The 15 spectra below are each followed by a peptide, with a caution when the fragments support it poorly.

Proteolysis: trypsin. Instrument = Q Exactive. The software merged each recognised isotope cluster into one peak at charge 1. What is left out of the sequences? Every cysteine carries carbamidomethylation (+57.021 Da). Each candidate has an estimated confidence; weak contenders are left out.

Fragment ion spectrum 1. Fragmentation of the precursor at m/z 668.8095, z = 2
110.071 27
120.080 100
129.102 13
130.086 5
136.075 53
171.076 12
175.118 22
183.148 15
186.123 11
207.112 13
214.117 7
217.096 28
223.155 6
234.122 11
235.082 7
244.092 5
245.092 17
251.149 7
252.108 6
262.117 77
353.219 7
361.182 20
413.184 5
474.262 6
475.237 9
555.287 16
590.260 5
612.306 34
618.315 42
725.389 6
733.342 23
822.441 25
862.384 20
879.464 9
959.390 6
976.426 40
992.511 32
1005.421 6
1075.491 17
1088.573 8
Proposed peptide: FNVNEDGSIGER (99%)
Modifications: none | Chemical formula: C55H85N17O22 | Theoretical neutral mass: 1335.6055 Da | Backbone bonds with an ion: 8 of 11 | Neutral mass: 1335.604 Da | Residues the ladder does not order: F1-N2, G7-S8, G10-E11
Interpreted peaks:
110.071 27 ?
120.080 100 imm F
129.102 13 ?
130.086 5 ?
136.075 53 ?
171.076 12 ?
175.118 22 y1
183.148 15 ?
186.123 11 int. NV-CO
207.112 13 ?
214.117 7 int. NV
217.096 28 ?
223.155 6 ?
234.122 11 a2
235.082 7 ?
244.092 5 int. NE
245.092 17 b2-NH3
251.149 7 ?
252.108 6 ?
262.117 77 b2
353.219 7 ?
361.182 20 b3
413.184 5 ?
474.262 6 y4
475.237 9 ?
555.287 16 ?
590.260 5 ?
612.306 34 ?
618.315 42 y6
725.389 6 ?
733.342 23 y7
822.441 25 ?
862.384 20 y8
879.464 9 ?
959.390 6 y9-NH3
976.426 40 b9
992.511 32 ?
1005.421 6 ?
1075.491 17 y10
1088.573 8 ?

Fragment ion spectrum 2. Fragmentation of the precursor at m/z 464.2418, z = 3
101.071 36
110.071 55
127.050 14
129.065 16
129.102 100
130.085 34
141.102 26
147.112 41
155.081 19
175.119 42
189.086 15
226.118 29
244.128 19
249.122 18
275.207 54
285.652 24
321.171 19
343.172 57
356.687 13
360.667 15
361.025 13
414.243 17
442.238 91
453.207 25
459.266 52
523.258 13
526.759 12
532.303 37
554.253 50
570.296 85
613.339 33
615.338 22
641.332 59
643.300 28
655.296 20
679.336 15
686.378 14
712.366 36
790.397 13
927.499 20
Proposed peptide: RGEVQAAM(+15.99)AADKK (99%)
Modifications: oxidation on M8 | Chemical formula: C56H99N19O20S | Theoretical neutral mass: 1389.7034 Da | Backbone bonds with an ion: 8 of 12 | Neutral mass: 1389.704 Da | Residues the ladder does not order: R1-E3, A9-D11
Interpreted peaks:
101.071 36 imm Q
110.071 55 ?
127.050 14 ?
129.065 16 ?
129.102 100 y1-H2O
130.085 34 y1-NH3
141.102 26 ?
147.112 41 y1
155.081 19 ?
175.119 42 ?
189.086 15 ?
226.118 29 ?
244.128 19 int. DK
249.122 18 ?
275.207 54 y2
285.652 24 b5++
321.171 19 b6++
343.172 57 b3
356.687 13 b7++
360.667 15 ?
361.025 13 ?
414.243 17 a4
442.238 91 b4
453.207 25 ?
459.266 52 ?
523.258 13 ?
526.759 12 ?
532.303 37 y5
554.253 50 ?
570.296 85 b5
613.339 33 a6
615.338 22 y6-CH4SO
641.332 59 b6
643.300 28 ?
655.296 20 ?
679.336 15 y6
686.378 14 y7-CH4SO
712.366 36 b7
790.397 13 ?
927.499 20 ?

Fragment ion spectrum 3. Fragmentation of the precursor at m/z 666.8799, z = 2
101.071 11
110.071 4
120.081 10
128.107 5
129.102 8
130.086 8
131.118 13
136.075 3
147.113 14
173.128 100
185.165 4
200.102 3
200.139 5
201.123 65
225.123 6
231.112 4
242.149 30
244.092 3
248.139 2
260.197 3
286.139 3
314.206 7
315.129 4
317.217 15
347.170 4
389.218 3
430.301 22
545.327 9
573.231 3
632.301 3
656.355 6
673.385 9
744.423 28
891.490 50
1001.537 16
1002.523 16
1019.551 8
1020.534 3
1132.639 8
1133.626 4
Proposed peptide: TVIQFAQDLGIK (99%)
Modifications: none | Chemical formula: C61H101N15O18 | Theoretical neutral mass: 1331.7449 Da | Backbone bonds with an ion: 10 of 11 | Neutral mass: 1331.745 Da | Residues the ladder does not order: T1-V2
Interpreted peaks:
101.071 11 imm Q
110.071 4 ?
120.081 10 imm F
128.107 5 ?
129.102 8 y1-H2O
130.086 8 y1-NH3
131.118 13 ?
136.075 3 ?
147.113 14 y1
173.128 100 a2
185.165 4 ?
200.102 3 int. AQ
200.139 5 ?
201.123 65 b2
225.123 6 ?
231.112 4 ?
242.149 30 int. IQ
244.092 3 int. QD
248.139 2 ?
260.197 3 y2
286.139 3 int. DLG
314.206 7 b3
315.129 4 int. AQD
317.217 15 y3
347.170 4 int. QFA
389.218 3 int. IQF
430.301 22 y4
545.327 9 y5
573.231 3 ?
632.301 3 ?
656.355 6 y6-NH3
673.385 9 y6
744.423 28 y7
891.490 50 y8
1001.537 16 y9-H2O
1002.523 16 y9-NH3
1019.551 8 y9
1020.534 3 ?
1132.639 8 y10
1133.626 4 ?

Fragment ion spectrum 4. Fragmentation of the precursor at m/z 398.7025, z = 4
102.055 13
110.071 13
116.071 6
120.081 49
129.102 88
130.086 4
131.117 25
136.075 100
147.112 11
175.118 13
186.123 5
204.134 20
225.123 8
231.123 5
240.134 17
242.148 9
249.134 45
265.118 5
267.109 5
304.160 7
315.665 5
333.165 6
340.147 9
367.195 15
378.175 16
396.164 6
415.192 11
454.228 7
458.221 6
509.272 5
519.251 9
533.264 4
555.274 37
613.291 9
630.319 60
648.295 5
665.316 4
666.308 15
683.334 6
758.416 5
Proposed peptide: KHEFYEKPTQER (90%)
Modifications: none | Chemical formula: C71H106N20O22 | Theoretical neutral mass: 1590.7791 Da | Backbone bonds with an ion: 5 of 11 | Neutral mass: 1590.781 Da | Residues the ladder does not order: K1-E6, T9-Q10
Interpreted peaks:
102.055 13 imm E
110.071 13 imm H
116.071 6 ?
120.081 49 imm F
129.102 88 ?
130.086 4 ?
131.117 25 ?
136.075 100 imm Y
147.112 11 ?
175.118 13 y1
186.123 5 ?
204.134 20 ?
225.123 8 ?
231.123 5 ?
240.134 17 ?
242.148 9 ?
249.134 45 b2-NH3
265.118 5 ?
267.109 5 int. HE
304.160 7 y2
315.665 5 y5++
333.165 6 ?
340.147 9 ?
367.195 15 ?
378.175 16 b3-NH3
396.164 6 ?
415.192 11 y3-NH3
454.228 7 ?
458.221 6 ?
509.272 5 ?
519.251 9 ?
533.264 4 y4
555.274 37 ?
613.291 9 y5-NH3
630.319 60 y5
648.295 5 ?
665.316 4 ?
666.308 15 ?
683.334 6 ?
758.416 5 y6

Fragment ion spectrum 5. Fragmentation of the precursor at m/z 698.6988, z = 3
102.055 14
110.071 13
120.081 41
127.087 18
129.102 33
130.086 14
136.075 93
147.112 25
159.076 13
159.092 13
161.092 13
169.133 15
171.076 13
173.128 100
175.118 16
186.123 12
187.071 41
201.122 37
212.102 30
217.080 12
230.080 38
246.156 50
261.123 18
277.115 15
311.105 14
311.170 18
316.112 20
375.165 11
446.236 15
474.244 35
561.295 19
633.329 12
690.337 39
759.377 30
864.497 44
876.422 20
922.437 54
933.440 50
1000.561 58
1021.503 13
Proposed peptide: SIYM(+15.99)LNDQLPVSKDEVVK (60%)
Neutral mass: 2093.075 Da
Interpreted peaks:
102.055 14 imm E
110.071 13 ?
120.081 41 ?
127.087 18 ?
129.102 33 y1-H2O
130.086 14 y1-NH3
136.075 93 imm Y
147.112 25 y1
159.076 13 ?
159.092 13 ?
161.092 13 ?
169.133 15 ?
171.076 13 ?
173.128 100 y3++
175.118 16 ?
186.123 12 ?
187.071 41 ?
201.122 37 b2
212.102 30 ?
217.080 12 ?
230.080 38 ?
246.156 50 ?
261.123 18 ?
277.115 15 ?
311.105 14 ?
311.170 18 ?
316.112 20 ?
375.165 11 ?
446.236 15 ?
474.244 35 ?
561.295 19 ?
633.329 12 ?
690.337 39 ?
759.377 30 ?
864.497 44 ?
876.422 20 ?
922.437 54 ?
933.440 50 ?
1000.561 58 y9
1021.503 13 ?

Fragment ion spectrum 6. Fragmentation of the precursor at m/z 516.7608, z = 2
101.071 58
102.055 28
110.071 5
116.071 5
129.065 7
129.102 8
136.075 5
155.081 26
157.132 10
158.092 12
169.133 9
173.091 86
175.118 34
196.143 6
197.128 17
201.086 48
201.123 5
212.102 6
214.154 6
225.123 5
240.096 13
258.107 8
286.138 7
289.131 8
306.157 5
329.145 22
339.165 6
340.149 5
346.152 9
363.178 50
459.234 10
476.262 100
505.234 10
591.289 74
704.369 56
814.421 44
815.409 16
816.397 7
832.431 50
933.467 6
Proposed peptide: AEQLDLGMR (99%)
Modifications: none | Chemical formula: C42H73N13O15S | Theoretical neutral mass: 1031.5070 Da | Backbone bonds with an ion: 7 of 8 | Neutral mass: 1031.507 Da | Residues the ladder does not order: A1-E2
Interpreted peaks:
101.071 58 imm Q
102.055 28 imm E
110.071 5 ?
116.071 5 ?
129.065 7 ?
129.102 8 ?
136.075 5 ?
155.081 26 ?
157.132 10 ?
158.092 12 y1-NH3
169.133 9 ?
173.091 86 a2
175.118 34 y1
196.143 6 ?
197.128 17 ?
201.086 48 b2
201.123 5 ?
212.102 6 ?
214.154 6 ?
225.123 5 ?
240.096 13 int. EQ-H2O
258.107 8 int. EQ
286.138 7 int. DLG
289.131 8 y2-NH3
306.157 5 y2
329.145 22 b3
339.165 6 ?
340.149 5 ?
346.152 9 y3-NH3
363.178 50 y3
459.234 10 y4-NH3
476.262 100 y4
505.234 10 ?
591.289 74 y5
704.369 56 y6
814.421 44 y7-H2O
815.409 16 y7-NH3
816.397 7 ?
832.431 50 y7
933.467 6 ?

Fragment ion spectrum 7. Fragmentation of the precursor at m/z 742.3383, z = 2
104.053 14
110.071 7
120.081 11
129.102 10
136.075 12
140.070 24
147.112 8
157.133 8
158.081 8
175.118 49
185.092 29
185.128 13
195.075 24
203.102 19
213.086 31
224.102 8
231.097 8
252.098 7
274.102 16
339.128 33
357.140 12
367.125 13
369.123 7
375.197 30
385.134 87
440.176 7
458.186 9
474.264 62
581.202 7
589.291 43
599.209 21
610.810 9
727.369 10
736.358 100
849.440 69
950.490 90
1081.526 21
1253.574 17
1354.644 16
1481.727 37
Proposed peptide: ETGDMTLFDVAER (99%)
Modifications: none | Chemical formula: C62H98N16O24S | Theoretical neutral mass: 1482.6661 Da | Backbone bonds with an ion: 9 of 12 | Neutral mass: 1482.662 Da | Residues the ladder does not order: E1-T2, G3-D4, A11-E12
Interpreted peaks:
104.053 14 imm M
110.071 7 ?
120.081 11 imm F
129.102 10 ?
136.075 12 ?
140.070 24 ?
147.112 8 ?
157.133 8 ?
158.081 8 ?
175.118 49 y1
185.092 29 ?
185.128 13 ?
195.075 24 ?
203.102 19 a2
213.086 31 b2-H2O
224.102 8 ?
231.097 8 b2
252.098 7 ?
274.102 16 int. TGD
339.128 33 ?
357.140 12 ?
367.125 13 ?
369.123 7 ?
375.197 30 y3
385.134 87 b4-H2O
440.176 7 ?
458.186 9 ?
474.264 62 y4
581.202 7 ?
589.291 43 y5
599.209 21 ?
610.810 9 ?
727.369 10 ?
736.358 100 y6
849.440 69 y7
950.490 90 y8
1081.526 21 y9
1253.574 17 y11
1354.644 16 ?
1481.727 37 ?

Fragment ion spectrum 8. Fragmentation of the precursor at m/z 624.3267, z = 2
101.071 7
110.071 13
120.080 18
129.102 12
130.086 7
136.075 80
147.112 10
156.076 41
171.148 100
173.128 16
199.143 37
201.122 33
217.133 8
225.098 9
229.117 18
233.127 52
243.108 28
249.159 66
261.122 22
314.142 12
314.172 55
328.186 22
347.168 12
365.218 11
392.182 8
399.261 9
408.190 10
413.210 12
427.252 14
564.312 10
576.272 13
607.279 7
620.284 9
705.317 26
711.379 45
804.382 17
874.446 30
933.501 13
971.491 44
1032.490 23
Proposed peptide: YIPYFAQFAK (99%)
Modifications: none | Chemical formula: C64H86N12O14 | Theoretical neutral mass: 1246.6386 Da | Backbone bonds with an ion: 6 of 9 | Neutral mass: 1246.639 Da | Residues the ladder does not order: Y1-I2, A6-Q7, F8-A9
Interpreted peaks:
101.071 7 imm Q
110.071 13 ?
120.080 18 imm F
129.102 12 y1-H2O
130.086 7 y1-NH3
136.075 80 imm Y
147.112 10 y1
156.076 41 ?
171.148 100 ?
173.128 16 ?
199.143 37 ?
201.122 33 y2-NH3
217.133 8 ?
225.098 9 ?
229.117 18 ?
233.127 52 ?
243.108 28 ?
249.159 66 a2
261.122 22 ?
314.142 12 ?
314.172 55 ?
328.186 22 ?
347.168 12 int. FAQ
365.218 11 y3
392.182 8 ?
399.261 9 ?
408.190 10 int. PYF
413.210 12 ?
427.252 14 ?
564.312 10 y5
576.272 13 ?
607.279 7 ?
620.284 9 ?
705.317 26 ?
711.379 45 y6
804.382 17 ?
874.446 30 y7
933.501 13 ?
971.491 44 y8
1032.490 23 ?

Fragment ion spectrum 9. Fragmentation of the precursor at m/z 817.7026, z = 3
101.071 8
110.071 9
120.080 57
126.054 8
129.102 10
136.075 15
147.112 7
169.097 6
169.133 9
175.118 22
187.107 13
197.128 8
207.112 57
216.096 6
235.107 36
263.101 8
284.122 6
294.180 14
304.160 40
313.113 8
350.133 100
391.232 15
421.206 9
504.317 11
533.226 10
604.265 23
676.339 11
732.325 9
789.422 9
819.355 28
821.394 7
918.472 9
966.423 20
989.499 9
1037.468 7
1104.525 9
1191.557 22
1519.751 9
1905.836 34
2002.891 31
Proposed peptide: SYDIPPPVIADDSDFSQANDER (90%)
Modifications: none | Chemical formula: C105H155N27O41 | Theoretical neutral mass: 2450.0874 Da | Backbone bonds with an ion: 7 of 21 | From protein: phosphoglycerate mutase (2,3-diphosphoglycerate-dependent) (DASC09_027150, A0AAV5QM16) | Neutral mass: 2450.086 Da | Residues the ladder does not order: S1-D14, N19-D20
Interpreted peaks:
101.071 8 imm Q
110.071 9 ?
120.080 57 imm F
126.054 8 ?
129.102 10 ?
136.075 15 imm Y
147.112 7 ?
169.097 6 ?
169.133 9 ?
175.118 22 y1
187.107 13 ?
197.128 8 ?
207.112 57 ?
216.096 6 ?
235.107 36 ?
263.101 8 ?
284.122 6 ?
294.180 14 int. PPV
304.160 40 y2
313.113 8 ?
350.133 100 int. SDF
391.232 15 int. PPPV
421.206 9 ?
504.317 11 int. PPPVI
533.226 10 y4
604.265 23 y5
676.339 11 ?
732.325 9 y6
789.422 9 ?
819.355 28 y7
821.394 7 ?
918.472 9 ?
966.423 20 y8
989.499 9 ?
1037.468 7 ?
1104.525 9 ?
1191.557 22 ?
1519.751 9 ?
1905.836 34 ?
2002.891 31 ?

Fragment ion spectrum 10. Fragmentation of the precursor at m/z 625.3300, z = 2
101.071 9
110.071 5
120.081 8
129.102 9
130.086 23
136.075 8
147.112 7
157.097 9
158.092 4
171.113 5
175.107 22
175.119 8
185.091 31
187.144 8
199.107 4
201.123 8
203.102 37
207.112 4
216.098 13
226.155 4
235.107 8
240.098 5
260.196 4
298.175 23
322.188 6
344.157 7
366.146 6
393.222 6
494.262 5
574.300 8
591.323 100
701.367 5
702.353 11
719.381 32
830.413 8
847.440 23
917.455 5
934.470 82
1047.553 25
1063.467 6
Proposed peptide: TTISQQPTAFR (99%)
Modifications: none | Chemical formula: C54H88N16O18 | Theoretical neutral mass: 1248.6463 Da | Backbone bonds with an ion: 8 of 10 | Neutral mass: 1248.645 Da | Residues the ladder does not order: P7-T8
Interpreted peaks:
101.071 9 imm Q
110.071 5 ?
120.081 8 imm F
129.102 9 ?
130.086 23 ?
136.075 8 ?
147.112 7 ?
157.097 9 ?
158.092 4 y1-NH3
171.113 5 int. PT-CO
175.107 22 a2
175.119 8 y1
185.091 31 b2-H2O
187.144 8 ?
199.107 4 int. PT
201.123 8 int. IS
203.102 37 b2
207.112 4 ?
216.098 13 int. SQ
226.155 4 ?
235.107 8 ?
240.098 5 ?
260.196 4 ?
298.175 23 b3-H2O
322.188 6 y2
344.157 7 int. SQQ
366.146 6 ?
393.222 6 y3
494.262 5 ?
574.300 8 y5-NH3
591.323 100 y5
701.367 5 y6-H2O
702.353 11 y6-NH3
719.381 32 y6
830.413 8 y7-NH3
847.440 23 y7
917.455 5 ?
934.470 82 y8
1047.553 25 y9
1063.467 6 ?

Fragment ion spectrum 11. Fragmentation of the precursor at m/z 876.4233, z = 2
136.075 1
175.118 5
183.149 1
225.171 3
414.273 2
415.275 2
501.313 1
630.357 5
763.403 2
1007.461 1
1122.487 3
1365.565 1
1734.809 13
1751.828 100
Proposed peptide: RIVYCEGEDENVLR (90%)
Modifications: only the fixed ones | Chemical formula: C73H118N22O26S | Theoretical neutral mass: 1750.8308 Da | Backbone bonds with an ion: 5 of 13 | Neutral mass: 1750.832 Da | Residues the ladder does not order: R1-E8, V12-L13
Interpreted peaks:
136.075 1 imm Y
175.118 5 y1
183.149 1 ?
225.171 3 ?
414.273 2 ?
415.275 2 ?
501.313 1 y4
630.357 5 y5
763.403 2 ?
1007.461 1 b8
1122.487 3 b9
1365.565 1 b11
1734.809 13 ?
1751.828 100 p

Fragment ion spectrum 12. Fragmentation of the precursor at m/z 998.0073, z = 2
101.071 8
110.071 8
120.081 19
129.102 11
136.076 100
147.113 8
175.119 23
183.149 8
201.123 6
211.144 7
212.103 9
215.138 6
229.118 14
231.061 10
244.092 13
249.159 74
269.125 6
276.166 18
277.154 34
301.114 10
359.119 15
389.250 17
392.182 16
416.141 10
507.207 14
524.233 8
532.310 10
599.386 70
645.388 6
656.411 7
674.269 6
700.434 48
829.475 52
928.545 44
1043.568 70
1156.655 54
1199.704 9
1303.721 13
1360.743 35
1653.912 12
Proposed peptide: YLDDQGFLDVETPILTR (99%)
Modifications: none | Chemical formula: C90H139N21O30 | Theoretical neutral mass: 1993.9997 Da | Backbone bonds with an ion: 14 of 16 | Neutral mass: 1994.000 Da | Residues the ladder does not order: Y1-L2, P13-I14
Interpreted peaks:
101.071 8 imm Q
110.071 8 ?
120.081 19 imm F
129.102 11 ?
136.076 100 imm Y
147.113 8 ?
175.119 23 y1
183.149 8 int. PI-CO
201.123 6 int. LD-CO
211.144 7 int. PI
212.103 9 ?
215.138 6 int. LT
229.118 14 int. LD
231.061 10 int. DD
244.092 13 int. DQ
249.159 74 a2
269.125 6 ?
276.166 18 y2
277.154 34 b2
301.114 10 int. DQG
359.119 15 int. DDQ
389.250 17 y3
392.182 16 b3
416.141 10 int. DDQG
507.207 14 b4
524.233 8 ?
532.310 10 ?
599.386 70 y5
645.388 6 ?
656.411 7 ?
674.269 6 ?
700.434 48 y6
829.475 52 y7
928.545 44 y8
1043.568 70 y9
1156.655 54 y10
1199.704 9 ?
1303.721 13 y11
1360.743 35 y12
1653.912 12 ?

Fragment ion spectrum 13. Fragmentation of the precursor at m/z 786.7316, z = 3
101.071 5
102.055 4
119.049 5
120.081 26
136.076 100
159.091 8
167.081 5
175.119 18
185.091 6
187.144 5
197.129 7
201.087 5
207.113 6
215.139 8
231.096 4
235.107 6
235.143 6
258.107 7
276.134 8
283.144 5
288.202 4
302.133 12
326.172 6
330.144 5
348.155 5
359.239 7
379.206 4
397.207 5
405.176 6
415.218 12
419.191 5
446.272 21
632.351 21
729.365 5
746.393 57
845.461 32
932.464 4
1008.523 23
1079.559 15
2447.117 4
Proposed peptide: LTEALFQEPSYAYVNWSAIR (99%)
Modifications: none | Chemical formula: C110H160N26O32 | Theoretical neutral mass: 2357.1692 Da | Backbone bonds with an ion: 12 of 19 | Neutral mass: 2357.173 Da | Residues the ladder does not order: L1-T2, E3-A4, L5-E8, P9-Y11
Interpreted peaks:
101.071 5 imm Q
102.055 4 imm E
119.049 5 ?
120.081 26 imm F
136.076 100 imm Y
159.091 8 imm W
167.081 5 int. PS-H2O
175.119 18 y1
185.091 6 int. PS
187.144 5 a2
197.129 7 b2-H2O
201.087 5 int. EA
207.113 6 int. YA-CO
215.139 8 b2
231.096 4 int. TE
235.107 6 int. YA
235.143 6 ?
258.107 7 int. QE
276.134 8 int. FQ
283.144 5 ?
288.202 4 y2
302.133 12 int. TEA
326.172 6 b3-H2O
330.144 5 int. PSY-H2O
348.155 5 int. PSY
359.239 7 y3
379.206 4 ?
397.207 5 b4-H2O
405.176 6 int. FQE
415.218 12 b4
419.191 5 int. PSYA
446.272 21 y4
632.351 21 y5
729.365 5 y6-NH3
746.393 57 y6
845.461 32 y7
932.464 4 b8
1008.523 23 y8
1079.559 15 y9
2447.117 4 ?

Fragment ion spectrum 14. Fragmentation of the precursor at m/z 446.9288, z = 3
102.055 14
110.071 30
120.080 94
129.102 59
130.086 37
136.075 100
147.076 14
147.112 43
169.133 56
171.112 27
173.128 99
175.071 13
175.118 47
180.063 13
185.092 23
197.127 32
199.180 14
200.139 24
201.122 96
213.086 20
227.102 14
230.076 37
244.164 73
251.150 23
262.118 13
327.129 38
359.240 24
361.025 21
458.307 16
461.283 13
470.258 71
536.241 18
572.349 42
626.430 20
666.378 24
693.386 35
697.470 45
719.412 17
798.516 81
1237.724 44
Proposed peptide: TPDNITAIRPLK (90%)
Modifications: none | Chemical formula: C59H103N17O18 | Theoretical neutral mass: 1337.7667 Da | Backbone bonds with an ion: 5 of 11 | Neutral mass: 1337.765 Da | Residues the ladder does not order: P2-I5, I8-L11
Interpreted peaks:
102.055 14 ?
110.071 30 ?
120.080 94 ?
129.102 59 y1-H2O
130.086 37 y1-NH3
136.075 100 ?
147.076 14 ?
147.112 43 y1
169.133 56 ?
171.112 27 a2
173.128 99 ?
175.071 13 ?
175.118 47 ?
180.063 13 ?
185.092 23 ?
197.127 32 ?
199.180 14 ?
200.139 24 ?
201.122 96 ?
213.086 20 ?
227.102 14 ?
230.076 37 ?
244.164 73 ?
251.150 23 ?
262.118 13 ?
327.129 38 ?
359.240 24 ?
361.025 21 ?
458.307 16 ?
461.283 13 ?
470.258 71 ?
536.241 18 ?
572.349 42 ?
626.430 20 y5
666.378 24 ?
693.386 35 ?
697.470 45 y6
719.412 17 ?
798.516 81 y7
1237.724 44 y11

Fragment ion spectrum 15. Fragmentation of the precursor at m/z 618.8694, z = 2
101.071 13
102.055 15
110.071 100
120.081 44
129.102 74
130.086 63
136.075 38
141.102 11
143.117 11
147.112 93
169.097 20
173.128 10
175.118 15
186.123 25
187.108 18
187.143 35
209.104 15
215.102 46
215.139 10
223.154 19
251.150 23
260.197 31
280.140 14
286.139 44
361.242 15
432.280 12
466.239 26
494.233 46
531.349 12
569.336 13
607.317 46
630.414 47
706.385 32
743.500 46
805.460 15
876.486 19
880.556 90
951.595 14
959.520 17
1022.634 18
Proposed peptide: VDAAHIVVATLK (99%)
Modifications: none | Chemical formula: C56H97N15O16 | Theoretical neutral mass: 1235.7238 Da | Backbone bonds with an ion: 11 of 11 | Neutral mass: 1235.724 Da | Residues the ladder does not order: none
Interpreted peaks:
101.071 13 ?
102.055 15 ?
110.071 100 imm H
120.081 44 ?
129.102 74 y1-H2O
130.086 63 y1-NH3
136.075 38 ?
141.102 11 ?
143.117 11 ?
147.112 93 y1
169.097 20 ?
173.128 10 ?
175.118 15 ?
186.123 25 ?
187.108 18 a2
187.143 35 int. TL-CO
209.104 15 int. AH
215.102 46 b2
215.139 10 int. TL
223.154 19 int. HI-CO
251.150 23 int. HI
260.197 31 y2
280.140 14 int. AAH
286.139 44 b3
361.242 15 y3
432.280 12 y4
466.239 26 a5
494.233 46 b5
531.349 12 y5
569.336 13 y11++
607.317 46 b6
630.414 47 y6
706.385 32 b7
743.500 46 y7
805.460 15 b8
876.486 19 b9
880.556 90 y8
951.595 14 y9
959.520 17 b10-H2O
1022.634 18 y10